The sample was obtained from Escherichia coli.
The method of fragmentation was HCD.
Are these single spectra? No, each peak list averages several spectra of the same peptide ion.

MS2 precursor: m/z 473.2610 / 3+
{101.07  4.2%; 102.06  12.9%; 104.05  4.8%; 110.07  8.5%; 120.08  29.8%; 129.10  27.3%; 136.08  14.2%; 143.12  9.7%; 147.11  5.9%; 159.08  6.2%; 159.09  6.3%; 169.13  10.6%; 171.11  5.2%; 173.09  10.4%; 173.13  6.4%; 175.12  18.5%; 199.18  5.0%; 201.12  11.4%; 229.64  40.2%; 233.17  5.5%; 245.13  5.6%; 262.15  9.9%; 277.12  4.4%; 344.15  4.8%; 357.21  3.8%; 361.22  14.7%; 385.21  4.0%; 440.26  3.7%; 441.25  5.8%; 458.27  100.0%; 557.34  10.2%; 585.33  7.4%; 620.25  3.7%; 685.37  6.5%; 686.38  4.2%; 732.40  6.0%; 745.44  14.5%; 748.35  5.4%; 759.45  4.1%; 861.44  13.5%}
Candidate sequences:
- LKDLDFEVPVSR [0.99]
Molecular formula: C64H104N16O20; Share of listed intensity explained: 62%; Backbone bonds with an ion: 8 of 11; Protein: Transcriptional regulatory protein YpdB (ypdB, P0AE39); Protein positions: 221-232; Taxon: Escherichia coli; Order taken from the database: L1-D3, L4-D5
Annotated peaks: imm E = 102.06, imm F = 120.08, y1 = 175.12, y4 2+ = 229.64, y2-NH3 = 245.13, y2 = 262.15, internal FE = 277.12, internal DLD = 344.15, b3 = 357.21, y3 = 361.22, y4-H2O = 440.26, y4-NH3 = 441.25, y4 = 458.27, y5 = 557.34, b5 = 585.33, y6 = 686.38, b6 = 732.40, b7 = 861.44